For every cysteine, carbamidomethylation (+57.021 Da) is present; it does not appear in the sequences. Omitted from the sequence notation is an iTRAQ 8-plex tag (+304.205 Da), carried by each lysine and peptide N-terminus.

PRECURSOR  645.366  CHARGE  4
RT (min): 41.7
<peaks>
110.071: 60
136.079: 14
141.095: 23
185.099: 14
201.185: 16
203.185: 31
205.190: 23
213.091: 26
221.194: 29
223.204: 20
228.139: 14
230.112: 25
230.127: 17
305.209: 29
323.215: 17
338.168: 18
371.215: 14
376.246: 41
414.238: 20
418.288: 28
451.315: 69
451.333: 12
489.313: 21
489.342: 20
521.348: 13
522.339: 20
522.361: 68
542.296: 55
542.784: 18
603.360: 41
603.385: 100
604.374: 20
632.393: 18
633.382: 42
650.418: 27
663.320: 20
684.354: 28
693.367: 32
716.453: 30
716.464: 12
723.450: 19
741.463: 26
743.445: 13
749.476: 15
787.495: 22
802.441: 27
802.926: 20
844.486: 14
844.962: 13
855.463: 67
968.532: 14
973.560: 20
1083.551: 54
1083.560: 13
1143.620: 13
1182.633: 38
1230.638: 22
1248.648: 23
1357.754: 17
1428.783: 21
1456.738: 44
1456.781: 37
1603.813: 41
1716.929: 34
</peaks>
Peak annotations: 451.315 = y1; 522.361 = y2; 650.418 = y3; 749.476 = y4; 376.246 = b1; 489.342 = b2; 603.385 = b3; 716.464 = b4; 787.495 = b5; 973.560 = b7; 693.367 = b11^2; 1456.781 = b12; 1603.813 = b13; 1716.929 = b14; 633.382 = y3-17; 1143.620 = b9-18; 684.354 = b11-18^2; 1428.783 = a12; 110.071 = immonium H
Leading candidate: AINIAGETSSHAFLLVQAK
Conf.: 0.90
Share of listed intensity explained: 40% | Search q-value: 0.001 | Protein match: Titin (TTN, A0ABI8A553) | Protein's organism: Felis catus | Order not fixed by the main ion series: G6-E7, T8-H11

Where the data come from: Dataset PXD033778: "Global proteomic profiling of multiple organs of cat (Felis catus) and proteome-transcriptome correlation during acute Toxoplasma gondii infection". This sample is of Felis catus origin. The sample: time: 7 days post-infection. The protease here was trypsin. What were the spectra measured on? TripleTOF 5600.